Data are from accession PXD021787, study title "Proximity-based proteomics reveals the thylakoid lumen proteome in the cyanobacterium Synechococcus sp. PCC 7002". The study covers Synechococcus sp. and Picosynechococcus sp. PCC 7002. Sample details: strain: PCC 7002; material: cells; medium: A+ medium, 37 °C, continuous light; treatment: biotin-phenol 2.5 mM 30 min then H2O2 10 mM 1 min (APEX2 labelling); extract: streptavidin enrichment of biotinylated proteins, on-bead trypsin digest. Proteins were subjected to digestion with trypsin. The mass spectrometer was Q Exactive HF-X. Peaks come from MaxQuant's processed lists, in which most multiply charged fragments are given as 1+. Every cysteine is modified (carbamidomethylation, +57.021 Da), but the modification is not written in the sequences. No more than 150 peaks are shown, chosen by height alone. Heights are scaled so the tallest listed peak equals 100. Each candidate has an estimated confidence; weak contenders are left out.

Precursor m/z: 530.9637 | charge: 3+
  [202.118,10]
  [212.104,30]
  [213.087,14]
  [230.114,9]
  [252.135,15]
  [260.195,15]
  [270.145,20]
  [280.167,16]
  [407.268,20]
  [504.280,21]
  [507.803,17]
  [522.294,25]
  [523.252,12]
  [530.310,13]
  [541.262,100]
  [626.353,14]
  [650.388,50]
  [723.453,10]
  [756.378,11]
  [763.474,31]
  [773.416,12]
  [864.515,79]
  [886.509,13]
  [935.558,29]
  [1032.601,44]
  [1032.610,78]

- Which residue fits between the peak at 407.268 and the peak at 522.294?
  The step is 115.026; aspartate (D) has residue mass 115.027 and matches it.

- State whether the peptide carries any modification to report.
  No.

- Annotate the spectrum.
  260.195 y2 +LK, 407.268 y3 +F, 522.294 y4 +D, 650.388 y5 +K, 763.474 y6 +I, 864.515 y7 +T, 935.558 y8 +A, 1032.610 y9 +P, 230.114 b2 +QT, 504.280 y4-H2O, 507.803 y9-H2O^2, 212.104 b2-H2O, 213.087 b2-NH3, 541.262 b5-H2O, 202.118 a2, 252.135 PAT-H2O internal, 270.145 PAT internal, 626.353 PATIKD internal

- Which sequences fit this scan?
  QTLTDPATIKDFLK
Certainty: 0.99

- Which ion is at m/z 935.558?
  m/z 935.558 is y8: the last 8 residues (ATIKDFLK), charge 1+.

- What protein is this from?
  Acireductone dioxygenase (mtnD, B1XPT2, Picosynechococcus sp.), residues 11 to 24.